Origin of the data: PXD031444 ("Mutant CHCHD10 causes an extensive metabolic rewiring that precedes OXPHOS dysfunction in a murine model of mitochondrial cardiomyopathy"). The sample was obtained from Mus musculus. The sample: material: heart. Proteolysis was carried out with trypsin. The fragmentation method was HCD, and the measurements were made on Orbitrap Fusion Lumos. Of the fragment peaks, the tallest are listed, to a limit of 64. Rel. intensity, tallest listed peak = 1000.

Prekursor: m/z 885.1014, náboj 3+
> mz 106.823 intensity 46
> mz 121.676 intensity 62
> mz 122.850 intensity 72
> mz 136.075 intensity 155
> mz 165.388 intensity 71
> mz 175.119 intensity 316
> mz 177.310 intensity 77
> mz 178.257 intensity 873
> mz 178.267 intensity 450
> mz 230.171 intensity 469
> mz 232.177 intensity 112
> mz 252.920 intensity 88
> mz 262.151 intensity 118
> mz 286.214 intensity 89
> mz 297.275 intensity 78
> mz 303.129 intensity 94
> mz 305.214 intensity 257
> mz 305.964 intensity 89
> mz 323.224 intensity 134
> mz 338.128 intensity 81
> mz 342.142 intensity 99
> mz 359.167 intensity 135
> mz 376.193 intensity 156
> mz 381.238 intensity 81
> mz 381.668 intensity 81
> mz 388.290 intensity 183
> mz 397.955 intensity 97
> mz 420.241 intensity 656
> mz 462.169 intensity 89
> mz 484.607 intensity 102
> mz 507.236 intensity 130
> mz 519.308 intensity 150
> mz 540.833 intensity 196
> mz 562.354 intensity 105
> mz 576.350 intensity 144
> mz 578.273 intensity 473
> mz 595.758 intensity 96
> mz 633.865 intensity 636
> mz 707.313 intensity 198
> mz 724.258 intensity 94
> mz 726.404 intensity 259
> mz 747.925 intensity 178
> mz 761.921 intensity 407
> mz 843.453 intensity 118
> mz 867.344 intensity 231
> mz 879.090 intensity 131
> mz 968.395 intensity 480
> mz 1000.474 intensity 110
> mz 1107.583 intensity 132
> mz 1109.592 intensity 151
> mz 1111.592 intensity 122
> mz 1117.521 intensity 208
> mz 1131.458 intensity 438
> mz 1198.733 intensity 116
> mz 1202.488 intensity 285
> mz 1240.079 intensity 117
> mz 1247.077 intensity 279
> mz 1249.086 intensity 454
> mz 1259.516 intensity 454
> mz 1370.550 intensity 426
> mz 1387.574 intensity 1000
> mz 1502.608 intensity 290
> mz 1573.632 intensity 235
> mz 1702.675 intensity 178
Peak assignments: immonium Y at 136.075 | y1 at 175.119 | y2 at 262.151 | cleaved tag at 305.214 | y3-NH3 at 359.167 | y3 at 376.193 | b1 at 420.241 | internal TC(cam)EA at 462.169 | y4 at 507.236 | b2 at 519.308 | b4^2 at 540.833 | internal K(tmtpro)E at 562.354 | b5^2 at 576.350 | y5 at 578.273 | b6^2 at 633.865 | y6 at 707.313 | b8^2 at 726.404 | b9^2 at 761.921 | b10^2 at 843.453 | y7 at 867.344 | p-H2O^3 at 879.090 | y8 at 968.395 | y17^2 at 1117.521 | y9 at 1131.458 | y10 at 1202.488 | b17^2 at 1240.079 | y11 at 1259.516 | y12-NH3 at 1370.550 | y12 at 1387.574 | y13 at 1502.608 | y14 at 1573.632 | y15 at 1702.675
Candidates: {"(tmtpro)-DVK(tmtpro)EADQGAYTC(cam)EAMNSR": "99%"}
PTMs: a TMTpro tag on the N-terminus, a TMTpro tag on K3 and carbamidomethylation on C12; Error: +2.1 ppm; Intensity explained: 64%; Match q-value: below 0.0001; Organism: Mus musculus; Stretches of unproven order: none